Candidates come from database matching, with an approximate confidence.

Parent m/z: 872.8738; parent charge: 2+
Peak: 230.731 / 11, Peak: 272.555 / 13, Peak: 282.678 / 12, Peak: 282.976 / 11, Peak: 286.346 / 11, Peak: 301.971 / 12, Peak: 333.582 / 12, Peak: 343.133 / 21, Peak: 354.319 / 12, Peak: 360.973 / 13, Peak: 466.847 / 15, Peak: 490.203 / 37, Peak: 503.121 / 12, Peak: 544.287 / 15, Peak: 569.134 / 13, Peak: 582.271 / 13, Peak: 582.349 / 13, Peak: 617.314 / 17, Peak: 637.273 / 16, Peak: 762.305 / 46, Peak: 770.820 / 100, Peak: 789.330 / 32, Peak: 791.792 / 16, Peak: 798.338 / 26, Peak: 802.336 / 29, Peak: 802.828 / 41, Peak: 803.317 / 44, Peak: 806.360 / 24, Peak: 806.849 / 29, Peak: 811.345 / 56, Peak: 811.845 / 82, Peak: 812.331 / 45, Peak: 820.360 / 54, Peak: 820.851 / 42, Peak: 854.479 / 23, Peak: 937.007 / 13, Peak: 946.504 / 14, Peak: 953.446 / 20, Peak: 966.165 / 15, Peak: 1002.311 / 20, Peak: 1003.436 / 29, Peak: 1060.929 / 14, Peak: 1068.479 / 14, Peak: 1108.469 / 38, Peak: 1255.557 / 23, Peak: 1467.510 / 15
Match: NNNFFSTKDQDNDVS (confidence 99%)
Modifications: none
Intensity explained: 48%
Bonds covered: 7 of 14
Source protein: Ficolin-1 (FCN1, O00602)
Residues: 252-266
Organism: Homo sapiens
Assignments:
770.820	b13++
811.845	b14-NH3++
811.345	b14-H2O++
820.360	b14++
762.305	b13-NH3++
1108.469	y10
490.203	b4
806.849	y14-H2O++
1003.436	y9-H2O
1255.557	y11
343.133	b3
953.446	b8
637.273	b5
1068.479	b9

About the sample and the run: The sample was taken from Homo sapiens. Recorded for this sample: material: peripheral blood mononuclear cells; clinical group: acute myeloid leukemia; extract: HLA-bound peptides (immunoprecipitation). These are peptides measured without any protease digest. MS/MS fragmentation: CID.